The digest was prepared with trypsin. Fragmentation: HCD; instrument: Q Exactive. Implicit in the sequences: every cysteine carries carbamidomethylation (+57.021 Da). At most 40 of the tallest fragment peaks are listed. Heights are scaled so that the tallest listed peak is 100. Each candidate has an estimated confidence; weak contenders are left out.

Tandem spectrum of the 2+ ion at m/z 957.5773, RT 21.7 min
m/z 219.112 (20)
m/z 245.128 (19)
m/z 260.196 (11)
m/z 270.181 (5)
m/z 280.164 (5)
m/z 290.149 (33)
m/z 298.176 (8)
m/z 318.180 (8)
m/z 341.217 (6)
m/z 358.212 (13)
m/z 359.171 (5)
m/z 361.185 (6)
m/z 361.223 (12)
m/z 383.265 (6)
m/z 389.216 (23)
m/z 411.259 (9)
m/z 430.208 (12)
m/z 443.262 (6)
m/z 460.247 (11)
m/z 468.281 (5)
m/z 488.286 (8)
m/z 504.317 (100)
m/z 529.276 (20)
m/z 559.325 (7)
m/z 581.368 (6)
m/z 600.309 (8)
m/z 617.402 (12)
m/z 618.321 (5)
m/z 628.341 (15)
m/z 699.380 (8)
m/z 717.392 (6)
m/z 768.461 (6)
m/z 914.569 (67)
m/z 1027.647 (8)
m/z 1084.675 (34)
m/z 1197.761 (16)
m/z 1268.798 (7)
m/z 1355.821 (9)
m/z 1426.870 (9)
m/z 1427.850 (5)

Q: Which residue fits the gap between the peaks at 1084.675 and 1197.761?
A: gap=113.086; residue=leucine or isoleucine (L/I); residue mass=113.084

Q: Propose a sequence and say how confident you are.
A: AFAVVASALGIPSLLPFLK
Reliability: high, 99%
Alternatives: nothing close

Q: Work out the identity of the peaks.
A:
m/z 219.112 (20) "b2"
m/z 245.128 (19) "int. PF"
m/z 260.196 (11) "y2"
m/z 270.181 (5) "int. AVV"
m/z 280.164 (5) "int. IPS-H2O"
m/z 290.149 (33) "b3"
m/z 298.176 (8) "int. IPS"
m/z 318.180 (8) "int. FAV"
m/z 341.217 (6) "int. AVVA"
m/z 358.212 (13) "int. LPF"
m/z 359.171 (5) "none"
m/z 361.185 (6) "none"
m/z 361.223 (12) "a4"
m/z 383.265 (6) "none"
m/z 389.216 (23) "b4"
m/z 411.259 (9) "int. IPSL"
m/z 430.208 (12) "none"
m/z 443.262 (6) "none"
m/z 460.247 (11) "none"
m/z 468.281 (5) "none"
m/z 488.286 (8) "b5"
m/z 504.317 (100) "y4"
m/z 529.276 (20) "none"
m/z 559.325 (7) "b6"
m/z 581.368 (6) "none"
m/z 600.309 (8) "none"
m/z 617.402 (12) "y5"
m/z 618.321 (5) "none"
m/z 628.341 (15) "b7-H2O"
m/z 699.380 (8) "b8-H2O"
m/z 717.392 (6) "b8"
m/z 768.461 (6) "none"
m/z 914.569 (67) "y8"
m/z 1027.647 (8) "y9"
m/z 1084.675 (34) "y10"
m/z 1197.761 (16) "y11"
m/z 1268.798 (7) "y12"
m/z 1355.821 (9) "y13"
m/z 1426.870 (9) "y14"
m/z 1427.850 (5) "none"

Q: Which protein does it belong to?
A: Splicing factor 3B subunit 1 (SF3B1, O75533), residues 631 to 649.

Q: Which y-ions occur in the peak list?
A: y2, y4, y5, y8, y9, y10, y11, y12, y13 and y14.